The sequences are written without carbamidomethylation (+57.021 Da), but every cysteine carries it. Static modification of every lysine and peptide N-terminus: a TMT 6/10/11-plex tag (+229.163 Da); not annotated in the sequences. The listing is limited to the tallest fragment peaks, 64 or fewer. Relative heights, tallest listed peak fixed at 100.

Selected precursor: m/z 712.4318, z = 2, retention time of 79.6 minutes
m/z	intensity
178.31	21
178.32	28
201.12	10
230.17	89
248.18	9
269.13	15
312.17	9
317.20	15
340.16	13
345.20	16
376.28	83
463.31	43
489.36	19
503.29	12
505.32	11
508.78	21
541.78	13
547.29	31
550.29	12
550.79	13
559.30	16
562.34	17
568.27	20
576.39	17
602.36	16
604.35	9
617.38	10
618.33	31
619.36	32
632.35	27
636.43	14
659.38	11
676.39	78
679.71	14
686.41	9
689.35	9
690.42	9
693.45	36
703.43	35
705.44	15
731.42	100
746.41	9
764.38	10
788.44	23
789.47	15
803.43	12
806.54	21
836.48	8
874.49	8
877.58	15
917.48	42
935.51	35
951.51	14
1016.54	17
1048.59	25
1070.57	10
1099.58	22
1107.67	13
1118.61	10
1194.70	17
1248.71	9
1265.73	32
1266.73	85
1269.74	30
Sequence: STEALGFLK, 50%; or STEAIGFLK, 50%
Annotation for the leading candidate:
230.17  cleaved tag
317.20  b1
376.28  y1
489.36  y2
547.29  b3
618.33  b4
636.43  y3
693.45  y4
703.43  precursor-H2O²⁺
731.42  b5
788.44  b6
806.54  y5
877.58  y6
935.51  b7
1048.59  b8
1107.67  y8

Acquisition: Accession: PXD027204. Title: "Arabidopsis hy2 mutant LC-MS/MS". Derived from Arabidopsis thaliana. Recorded for this sample: strain: Col-4; material: seedlings; genotype: wild type; medium: half-strength Murashige and Skoog, 1% sucrose, agar; fraction: 5. Enzymatic digestion was performed using trypsin. Note that the data were acquired on Orbitrap Fusion Lumos with HCD fragmentation.